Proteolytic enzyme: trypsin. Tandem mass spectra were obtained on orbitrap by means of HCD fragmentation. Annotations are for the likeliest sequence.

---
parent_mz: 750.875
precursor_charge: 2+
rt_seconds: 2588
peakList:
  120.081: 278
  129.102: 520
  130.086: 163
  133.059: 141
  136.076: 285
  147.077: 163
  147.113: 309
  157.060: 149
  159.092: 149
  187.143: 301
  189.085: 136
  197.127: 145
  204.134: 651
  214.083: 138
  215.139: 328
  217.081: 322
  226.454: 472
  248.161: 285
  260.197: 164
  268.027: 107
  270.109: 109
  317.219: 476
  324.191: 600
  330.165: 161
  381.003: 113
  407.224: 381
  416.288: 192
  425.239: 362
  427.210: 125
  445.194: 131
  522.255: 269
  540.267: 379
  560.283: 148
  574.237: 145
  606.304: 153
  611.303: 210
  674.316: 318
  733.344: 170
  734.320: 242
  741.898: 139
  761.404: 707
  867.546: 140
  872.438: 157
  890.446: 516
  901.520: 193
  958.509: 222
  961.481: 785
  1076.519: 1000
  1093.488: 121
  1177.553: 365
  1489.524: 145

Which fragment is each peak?
129.102: y1-H2O, 130.086: y1-NH3, 147.113: y1, 187.143: internal LT-CO, 189.085: internal TD-CO, 197.127: internal LT-H2O, 204.134: y2, 215.139: internal LT, 217.081: internal TD, 317.219: y3, 324.191: b3, 330.165: internal LTD, 407.224: b4-H2O, 416.288: y4, 425.239: b4, 445.194: internal TDEV, 522.255: b5-H2O, 540.267: b5, 611.303: b6, 761.404: y7, 872.438: y8-H2O, 890.446: y8, 961.481: y9, 1076.519: y10, 1177.553: y11

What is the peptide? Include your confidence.
(pyro)-QVLTDAETDEVLGK
Probability: 0.99

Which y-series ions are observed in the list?
y1, y2, y3, y4, y7, y8, y9, y10 and y11.

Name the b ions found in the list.
b3, b4, b5 and b6.